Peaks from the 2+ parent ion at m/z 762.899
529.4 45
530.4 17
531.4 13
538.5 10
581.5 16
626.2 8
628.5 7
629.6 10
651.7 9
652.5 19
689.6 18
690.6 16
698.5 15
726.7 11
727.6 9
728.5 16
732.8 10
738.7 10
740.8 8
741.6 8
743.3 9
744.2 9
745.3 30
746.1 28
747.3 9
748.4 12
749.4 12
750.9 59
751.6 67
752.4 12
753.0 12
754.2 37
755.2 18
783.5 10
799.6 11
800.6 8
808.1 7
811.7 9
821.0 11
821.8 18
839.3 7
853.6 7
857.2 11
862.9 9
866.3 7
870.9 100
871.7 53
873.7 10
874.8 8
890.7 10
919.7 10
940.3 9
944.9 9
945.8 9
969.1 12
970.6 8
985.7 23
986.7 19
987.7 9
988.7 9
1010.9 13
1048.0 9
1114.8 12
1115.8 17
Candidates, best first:
#1 IALLEWFANEYR - probable, 90%
Elemental formula: C73H105N17O19
Theoretical neutral mass: 1523.7773 Da
Cleavages seen: 5 of 11
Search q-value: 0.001
Matched peaks: 581.5 y4, 652.5 y5, 754.2 parent-H2O²⁺, 799.6 y6, 873.7 b7, 985.7 y7, 986.7 y7 isotope, 1114.8 y8

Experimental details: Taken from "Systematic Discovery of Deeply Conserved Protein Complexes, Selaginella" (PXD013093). Sample: Selaginella moellendorffii. Experimental condition: run type: fraction series; material: green tissue; extract: native protein extract, size exclusion chromatography; fraction: SEC fraction 04. Enzyme: trypsin. The measurements were made on Orbitrap Fusion Lumos. The fragment scans are low resolution (about ±0.5 m/z).